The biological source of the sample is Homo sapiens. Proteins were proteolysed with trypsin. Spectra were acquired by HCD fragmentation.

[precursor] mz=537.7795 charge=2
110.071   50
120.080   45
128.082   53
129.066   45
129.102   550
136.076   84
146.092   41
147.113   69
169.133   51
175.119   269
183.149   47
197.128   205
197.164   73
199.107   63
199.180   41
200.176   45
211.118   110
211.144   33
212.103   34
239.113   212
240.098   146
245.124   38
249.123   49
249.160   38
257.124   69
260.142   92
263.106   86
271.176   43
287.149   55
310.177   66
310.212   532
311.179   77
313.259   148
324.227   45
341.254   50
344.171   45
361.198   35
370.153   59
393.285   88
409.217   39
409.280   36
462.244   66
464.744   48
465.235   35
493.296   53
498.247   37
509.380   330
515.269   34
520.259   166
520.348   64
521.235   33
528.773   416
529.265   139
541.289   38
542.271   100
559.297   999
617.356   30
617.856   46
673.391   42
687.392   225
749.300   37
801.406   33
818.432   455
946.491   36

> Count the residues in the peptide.
It contains 8 residues.

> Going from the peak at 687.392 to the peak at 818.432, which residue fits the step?
Spacing 131.040 -> methionine (M), residue mass 131.040.

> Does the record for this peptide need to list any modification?
Nope.

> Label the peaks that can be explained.
175.12 is y1+ | 361.20 is y2+ | 462.24 is y3+ | 559.30 is y4+ | 687.39 is y5+ | 818.43 is y6+ | 946.49 is y7+ | 257.12 is b2+ | 344.17 is y2-NH3+ | 541.29 is y4-H2O+ | 542.27 is y4-NH3+ | 801.41 is y6-NH3+ | 464.74 is y7-H2O++ | 465.24 is y7-NH3++ | 239.11 is b2-H2O+ | 240.10 is b2-NH3+ | 370.15 is b3-H2O+ | 498.25 is b4-H2O+ | 528.77 is p-H2O++ | 529.27 is p-NH3++ | 199.11 is internal-PT | 260.14 is internal-MK

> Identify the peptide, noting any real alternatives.
QQMKPTWR (very strong)

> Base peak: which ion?
The ion observed at m/z 559.297 is y4+. It represents the last 4 residues (PTWR), charge 1+.